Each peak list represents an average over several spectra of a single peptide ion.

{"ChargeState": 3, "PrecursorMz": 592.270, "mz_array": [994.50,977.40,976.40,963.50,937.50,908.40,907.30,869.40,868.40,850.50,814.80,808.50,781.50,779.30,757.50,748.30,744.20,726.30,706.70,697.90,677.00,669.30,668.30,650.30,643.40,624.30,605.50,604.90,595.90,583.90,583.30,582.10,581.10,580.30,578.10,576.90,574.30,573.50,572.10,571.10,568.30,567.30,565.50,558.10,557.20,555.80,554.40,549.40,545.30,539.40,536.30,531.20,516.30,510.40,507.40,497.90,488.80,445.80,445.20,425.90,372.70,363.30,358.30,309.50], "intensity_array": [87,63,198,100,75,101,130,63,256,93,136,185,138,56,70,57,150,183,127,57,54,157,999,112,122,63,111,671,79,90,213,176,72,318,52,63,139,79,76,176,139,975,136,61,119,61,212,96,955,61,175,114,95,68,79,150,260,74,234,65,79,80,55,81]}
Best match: HYAGDVTYSITGM[Oxidation]TDK - very high
Modifications: oxidation on M13; Calculated mass: 1773.7880 Da; Matched intensity: 65%; Protein: Myosin-1 (myo1, Q9Y7Z8); Protein positions: 530-545; Species: Schizosaccharomyces pombe; Stretches of unproven order: H1-V6
Interpreted peaks:
668.30 → y6
567.30 → y5
545.30 → b10-H2O^2
604.90 → b11^2
488.80 → b9-H2O^2
868.40 → y8
445.20 → b8-H2O^2
554.40 → b10^2
976.40 → b9-H2O
726.30 → b7-H2O
669.30 → y6+i
497.90 → b9^2
744.20 → b7
568.30 → y5+i
781.50 → y7
814.80 → b15^2
907.30 → b8
706.70 → b13^2
643.40 → b6
650.30 → y6-H2O
516.30 → y9^2 or a5
994.50 → b9
363.30 → y3
372.70 → b7^2
757.50 → b14^2
510.40 → y4
977.40 → b9-H2O+i
869.40 → y8+i

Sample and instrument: Taxon: Schizosaccharomyces pombe. Fragment ions were generated by CID. Fragment tolerance: 0.5 m/z.